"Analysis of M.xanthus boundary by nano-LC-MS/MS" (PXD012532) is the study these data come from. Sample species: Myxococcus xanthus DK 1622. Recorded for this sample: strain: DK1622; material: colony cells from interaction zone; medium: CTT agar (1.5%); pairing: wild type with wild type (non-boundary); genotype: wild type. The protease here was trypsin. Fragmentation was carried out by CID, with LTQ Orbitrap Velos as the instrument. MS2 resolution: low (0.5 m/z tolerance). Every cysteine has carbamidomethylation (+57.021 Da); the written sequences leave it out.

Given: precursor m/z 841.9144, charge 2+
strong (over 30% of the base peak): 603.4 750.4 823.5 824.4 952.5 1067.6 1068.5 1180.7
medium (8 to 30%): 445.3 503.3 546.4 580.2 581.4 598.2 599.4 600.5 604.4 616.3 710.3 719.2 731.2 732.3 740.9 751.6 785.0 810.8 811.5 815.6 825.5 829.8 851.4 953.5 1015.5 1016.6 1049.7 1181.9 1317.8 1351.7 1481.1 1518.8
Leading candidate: TTEGNLDTTFGTGGIAK (prob. 0.99)
Modified residues: none
Calculated monoisotopic mass: 1681.8159 Da
Precursor mass error: -1.0 ppm
Backbone bonds with an ion: 10 of 16
Species: Myxococcus xanthus
Peptide ends: one end was not made by the enzyme
Order taken from the database: G4-N5, G13-K17
Ions assigned:
  445.3 y5
  546.4 y6
  603.4 y7
  750.4 y8
  851.4 y9
  952.5 y10
  1067.6 y11
  1180.7 y12
  1351.7 y14
  740.9 y15++
  503.3 b5
  616.3 b6
  731.2 b7
  598.2 b6-H2O
  599.4 b6-NH3
  600.5 b6-NH3 isotope
  604.4 y7 isotope
  732.3 b7 isotope
  751.6 y8 isotope
  953.5 y10 isotope
  1068.5 y11 isotope